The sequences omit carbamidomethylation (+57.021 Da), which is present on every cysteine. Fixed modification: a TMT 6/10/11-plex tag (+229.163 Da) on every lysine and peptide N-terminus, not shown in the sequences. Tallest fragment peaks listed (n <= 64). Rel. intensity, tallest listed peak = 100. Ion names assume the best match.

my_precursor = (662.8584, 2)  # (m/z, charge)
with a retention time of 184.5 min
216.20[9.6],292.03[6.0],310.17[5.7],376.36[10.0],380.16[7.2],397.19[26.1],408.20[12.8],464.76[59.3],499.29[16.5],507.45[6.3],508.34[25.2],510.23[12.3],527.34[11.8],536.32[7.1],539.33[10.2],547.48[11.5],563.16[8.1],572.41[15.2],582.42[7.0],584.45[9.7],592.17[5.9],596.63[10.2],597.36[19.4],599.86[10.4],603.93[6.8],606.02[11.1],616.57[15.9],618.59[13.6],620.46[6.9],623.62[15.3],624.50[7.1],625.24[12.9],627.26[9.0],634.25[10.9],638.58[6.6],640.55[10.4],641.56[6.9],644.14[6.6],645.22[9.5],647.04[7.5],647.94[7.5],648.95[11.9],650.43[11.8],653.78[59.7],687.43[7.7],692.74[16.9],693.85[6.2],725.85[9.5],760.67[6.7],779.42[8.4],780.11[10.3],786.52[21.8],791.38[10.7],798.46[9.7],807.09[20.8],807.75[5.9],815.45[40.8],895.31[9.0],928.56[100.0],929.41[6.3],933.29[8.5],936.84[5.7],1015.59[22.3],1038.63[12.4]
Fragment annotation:
ion	m/z
y2	310.17
y3	397.19
y4	510.23
b3	527.34
b4	687.43
b6	815.45
b7	928.56
b8	1015.59
y2-H2O	292.03
y3-NH3	380.16
a3	499.29
y7 or b6-NH3	798.46
parent-H2O++	653.78
b7 M+1	929.41
Putative peptide: IAICGAISQY
Confidence: 0.99
Modifications: only the fixed ones
Calculated mass: 1323.7060 Da
Explained intensity: 36%
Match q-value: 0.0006
Measured neutral mass: 1323.702 Da

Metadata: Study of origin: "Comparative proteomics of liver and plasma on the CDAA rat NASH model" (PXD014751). The sample was obtained from Rattus norvegicus. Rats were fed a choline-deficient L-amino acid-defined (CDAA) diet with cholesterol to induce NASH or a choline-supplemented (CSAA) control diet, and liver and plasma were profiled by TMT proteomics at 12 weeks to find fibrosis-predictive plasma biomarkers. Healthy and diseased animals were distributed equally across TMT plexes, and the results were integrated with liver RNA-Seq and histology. Conditions of this sample: strain: Han Wistar (RjHan:WI); time: 12 weeks on diet; diet: CDAA and CSAA animals mixed in one TMT plex. The proteins had been digested by trypsin. Data were collected with CID fragmentation on Orbitrap Fusion Lumos. Fragments were measured at unit resolution, so match them within 0.5 m/z.